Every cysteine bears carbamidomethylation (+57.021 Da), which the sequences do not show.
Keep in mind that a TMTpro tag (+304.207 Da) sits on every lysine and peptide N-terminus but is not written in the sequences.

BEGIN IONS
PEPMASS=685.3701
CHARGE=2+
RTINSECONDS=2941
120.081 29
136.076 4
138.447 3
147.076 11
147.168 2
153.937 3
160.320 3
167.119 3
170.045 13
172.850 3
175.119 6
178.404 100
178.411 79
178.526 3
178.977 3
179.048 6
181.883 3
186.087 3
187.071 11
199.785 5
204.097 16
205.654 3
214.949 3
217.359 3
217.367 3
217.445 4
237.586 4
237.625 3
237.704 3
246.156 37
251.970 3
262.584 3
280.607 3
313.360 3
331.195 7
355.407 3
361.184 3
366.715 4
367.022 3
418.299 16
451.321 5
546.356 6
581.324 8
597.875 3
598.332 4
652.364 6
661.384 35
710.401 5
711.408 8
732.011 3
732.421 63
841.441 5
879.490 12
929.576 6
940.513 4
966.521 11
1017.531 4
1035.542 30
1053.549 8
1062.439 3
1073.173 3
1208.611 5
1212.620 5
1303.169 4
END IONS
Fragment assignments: 120.081 imm F, 147.076 y1, 186.087 y2-H2O, 187.071 y2-NH3, 204.097 y2, 418.299 b1, 546.356 b2, 661.384 b3, 732.421 b4, 879.490 b5, 966.521 b6, 1035.542 b7-H2O, 1053.549 b7
Interpretation: LQDAFSSIGQ
Reliability: 0.99
Elemental formula: C54[13C]7H97N13[15N]2O20; Explained intensity: 38%; Cleavages seen: 9 of 9; From protein: Dynamin-2 (DNM2, P50570); Residues: 16-25; Protein's organism: Homo sapiens; Observed mass: 1368.726 Da; Peptide ends: one end was not made by the enzyme; Order not shown by the fragments: none

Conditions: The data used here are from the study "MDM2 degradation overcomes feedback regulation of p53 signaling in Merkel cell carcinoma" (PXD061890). Taxonomy: Homo sapiens. Protein cleavage by trypsin. Tandem mass spectra were obtained on Orbitrap Fusion Lumos by means of HCD fragmentation.